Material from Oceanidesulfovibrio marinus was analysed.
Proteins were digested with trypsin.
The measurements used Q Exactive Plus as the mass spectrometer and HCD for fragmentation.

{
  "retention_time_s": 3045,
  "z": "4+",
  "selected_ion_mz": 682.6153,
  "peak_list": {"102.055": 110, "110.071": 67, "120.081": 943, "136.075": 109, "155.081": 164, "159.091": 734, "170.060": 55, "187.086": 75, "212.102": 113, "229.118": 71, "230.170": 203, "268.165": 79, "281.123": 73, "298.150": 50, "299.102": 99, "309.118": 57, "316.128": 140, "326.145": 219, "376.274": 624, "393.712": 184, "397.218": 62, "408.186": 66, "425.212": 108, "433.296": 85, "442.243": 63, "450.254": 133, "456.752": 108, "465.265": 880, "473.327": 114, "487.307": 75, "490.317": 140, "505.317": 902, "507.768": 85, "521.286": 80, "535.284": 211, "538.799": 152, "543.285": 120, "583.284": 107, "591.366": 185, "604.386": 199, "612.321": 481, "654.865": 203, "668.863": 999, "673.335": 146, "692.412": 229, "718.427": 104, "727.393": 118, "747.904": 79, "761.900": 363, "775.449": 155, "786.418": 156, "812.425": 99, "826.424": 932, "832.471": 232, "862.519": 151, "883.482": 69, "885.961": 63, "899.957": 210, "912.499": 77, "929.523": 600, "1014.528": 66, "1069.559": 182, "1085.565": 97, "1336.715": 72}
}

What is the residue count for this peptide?
The peptide is 20 residues long.

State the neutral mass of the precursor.
2726.432 Da, where the mass equals 4 times (m/z − 1.00728).

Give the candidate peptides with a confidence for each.
[TMT6plex]-RPEDGVWPGLWEFPGGNVEK[TMT6plex] (prob. 99%)

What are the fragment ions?
imm(E) 102.055
imm(F) 120.081
int. PG 155.081
imm(W) 159.091
int. PGG 212.102
int. VE 229.118
cleaved tag 230.170
int. PGL 268.165
int. WE 316.128
int. PGGN 326.145
y1 376.274
int. PGGNV 425.212
b6++ 442.243
y7-NH3++ 456.752
y7++ 465.265
y2-H2O 487.307
y2 505.317
b7++ 535.284
y8++ 538.799
int. PGLWE 583.284
y3 604.386
b9++ 612.321
b10++ 668.863
y4 718.427
b4 727.393
b11++ 761.900
y5 775.449
b12++ 826.424
y6 832.471
b6 883.482
b13++ 899.957
y7-NH3 912.499
y7 929.523
b7 1069.559
b10 1336.715
Likely co-fragmented peptide: [TMT6plex]-NAEEILDAVGITTNK[TMT6plex], 3+, precursor 682.72. Ions: y2 490.317, y3 591.366, b4 673.335, y4 692.412, b5 786.418, y6 862.519, b7 1014.528, b8 1085.565